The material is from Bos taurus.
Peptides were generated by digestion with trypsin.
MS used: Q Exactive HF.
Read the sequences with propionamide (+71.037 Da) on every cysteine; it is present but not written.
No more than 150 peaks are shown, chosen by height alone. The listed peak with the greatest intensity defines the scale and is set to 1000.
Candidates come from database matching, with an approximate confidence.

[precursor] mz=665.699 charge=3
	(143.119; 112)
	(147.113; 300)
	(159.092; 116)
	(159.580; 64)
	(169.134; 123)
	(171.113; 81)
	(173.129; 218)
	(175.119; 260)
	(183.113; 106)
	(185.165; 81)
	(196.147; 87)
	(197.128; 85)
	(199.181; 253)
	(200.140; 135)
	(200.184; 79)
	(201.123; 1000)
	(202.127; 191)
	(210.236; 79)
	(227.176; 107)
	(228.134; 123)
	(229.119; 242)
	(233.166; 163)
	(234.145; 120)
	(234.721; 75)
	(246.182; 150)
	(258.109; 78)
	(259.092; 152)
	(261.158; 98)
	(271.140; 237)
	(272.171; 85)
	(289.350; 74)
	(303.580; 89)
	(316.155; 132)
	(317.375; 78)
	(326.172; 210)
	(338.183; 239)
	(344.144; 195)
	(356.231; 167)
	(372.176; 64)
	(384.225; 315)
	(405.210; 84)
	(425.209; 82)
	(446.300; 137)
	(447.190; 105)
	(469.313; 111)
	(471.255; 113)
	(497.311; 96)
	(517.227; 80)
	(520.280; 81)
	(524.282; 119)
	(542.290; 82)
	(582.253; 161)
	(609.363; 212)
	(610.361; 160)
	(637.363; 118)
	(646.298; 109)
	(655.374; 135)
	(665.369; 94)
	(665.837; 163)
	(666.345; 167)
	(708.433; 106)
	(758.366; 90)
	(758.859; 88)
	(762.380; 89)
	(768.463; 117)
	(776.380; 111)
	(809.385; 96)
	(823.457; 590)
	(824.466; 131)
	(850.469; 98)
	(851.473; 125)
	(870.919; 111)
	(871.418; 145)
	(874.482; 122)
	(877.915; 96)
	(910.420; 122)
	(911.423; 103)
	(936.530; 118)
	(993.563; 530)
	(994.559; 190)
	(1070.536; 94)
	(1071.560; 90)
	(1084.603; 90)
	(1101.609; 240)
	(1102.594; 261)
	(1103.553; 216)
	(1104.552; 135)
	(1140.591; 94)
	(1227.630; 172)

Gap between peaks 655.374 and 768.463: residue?
With a residue mass of 113.084, leucine or isoleucine (L/I) matches the gap of 113.089.

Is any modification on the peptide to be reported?
Yes, the peptide bears oxidation on M11.

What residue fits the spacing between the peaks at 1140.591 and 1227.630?
The gap amounts to 87.039; the matching residue is serine (S) at residue mass 87.032.

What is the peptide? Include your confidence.
IGGGVLSALSM[Oxidation]GLDVYSLVK
Chance of being right: 99%

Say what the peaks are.
147.113 = y1 | 246.182 = y2 | 446.300 = y4 | 609.363 = y5 | 708.433 = y6 | 823.457 = y7 | 993.563 = y9 | 1140.591 = y10 | 1227.630 = y11 | 171.113 = b2 | 228.134 = b3 | 384.225 = b5 | 497.311 = b6 | 655.374 = b8 | 768.463 = b9 | 637.363 = b8-H2O | 143.119 = a2 | 200.140 = a3 | 356.231 = a5 | 469.313 = a6 | 271.140 = int. GGGV | 610.361 = y5 isotope | 824.466 = y7 isotope | 994.559 = y9 isotope